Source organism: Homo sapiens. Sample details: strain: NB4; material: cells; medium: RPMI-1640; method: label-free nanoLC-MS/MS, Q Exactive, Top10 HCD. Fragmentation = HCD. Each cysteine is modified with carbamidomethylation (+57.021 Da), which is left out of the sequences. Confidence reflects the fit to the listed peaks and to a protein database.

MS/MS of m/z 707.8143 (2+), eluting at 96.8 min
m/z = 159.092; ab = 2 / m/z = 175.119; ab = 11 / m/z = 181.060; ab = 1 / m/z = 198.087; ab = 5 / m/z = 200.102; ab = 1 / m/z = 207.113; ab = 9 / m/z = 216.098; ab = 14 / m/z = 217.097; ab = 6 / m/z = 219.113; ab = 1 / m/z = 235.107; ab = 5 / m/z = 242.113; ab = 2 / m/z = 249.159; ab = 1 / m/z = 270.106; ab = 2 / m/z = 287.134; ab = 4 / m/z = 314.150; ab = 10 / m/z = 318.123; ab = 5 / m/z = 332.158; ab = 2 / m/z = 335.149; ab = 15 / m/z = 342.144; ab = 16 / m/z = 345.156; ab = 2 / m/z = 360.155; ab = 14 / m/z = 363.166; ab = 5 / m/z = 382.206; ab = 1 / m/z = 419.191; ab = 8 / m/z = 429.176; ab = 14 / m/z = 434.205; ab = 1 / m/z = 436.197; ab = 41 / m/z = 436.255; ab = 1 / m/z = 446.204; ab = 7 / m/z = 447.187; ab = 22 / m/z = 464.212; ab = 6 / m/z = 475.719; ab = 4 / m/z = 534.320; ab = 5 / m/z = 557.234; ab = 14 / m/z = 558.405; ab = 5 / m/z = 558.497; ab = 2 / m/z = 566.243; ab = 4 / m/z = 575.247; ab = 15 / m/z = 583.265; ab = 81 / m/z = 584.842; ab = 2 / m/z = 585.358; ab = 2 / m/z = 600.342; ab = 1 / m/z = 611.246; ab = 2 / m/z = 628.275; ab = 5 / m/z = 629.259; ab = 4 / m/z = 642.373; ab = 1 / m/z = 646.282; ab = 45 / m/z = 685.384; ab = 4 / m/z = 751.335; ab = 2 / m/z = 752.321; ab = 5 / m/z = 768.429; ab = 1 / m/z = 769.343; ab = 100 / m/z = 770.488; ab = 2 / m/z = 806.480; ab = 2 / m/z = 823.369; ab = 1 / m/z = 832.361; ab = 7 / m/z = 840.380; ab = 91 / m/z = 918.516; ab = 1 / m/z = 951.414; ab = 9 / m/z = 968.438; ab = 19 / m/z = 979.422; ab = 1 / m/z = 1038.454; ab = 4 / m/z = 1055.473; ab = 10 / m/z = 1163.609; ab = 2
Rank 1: (-17.03)-QTFSQAWFTCR
ID confidence: 99%
Next best: none in contention
Modified residues: cyclisation to pyroglutamate on the N-terminus
Molecular formula: C64H87N17O18S
Theoretical neutral mass: 1413.6136 Da
Precursor error: +0.3 ppm
Cleavages seen: 8 of 10
Source protein: Bone marrow proteoglycan (PRG2, P13727)
Species: Homo sapiens
Order taken from the database: Q1-F3
Annotated peaks:
159.092: imm. W
175.119: y1
198.087: int SQ-H2O
200.102: int QA
207.113: int FS-CO
216.098: int SQ
217.097: int FS-H2O
235.107: int FS
287.134: int SQA
318.123: y2-NH3
332.158: a3
335.149: y2
342.144: b3-H2O
345.156: int FSQ-H2O
360.155: b3
363.166: int FSQ
419.191: a4
429.176: b4-H2O
434.205: int FSQA
436.197: y3
447.187: b4
464.212: int TFSQ
475.719: y7-H2O++
557.234: b5-H2O
566.243: y4-NH3
575.247: b5
583.265: y4
628.275: b6-H2O
629.259: b6-NH3
646.282: b6
751.335: y5-H2O
752.321: y5-NH3
769.343: y5
832.361: b7
840.380: y6
951.414: y7-NH3
968.438: y7
979.422: b8
1038.454: y8-NH3
1055.473: y8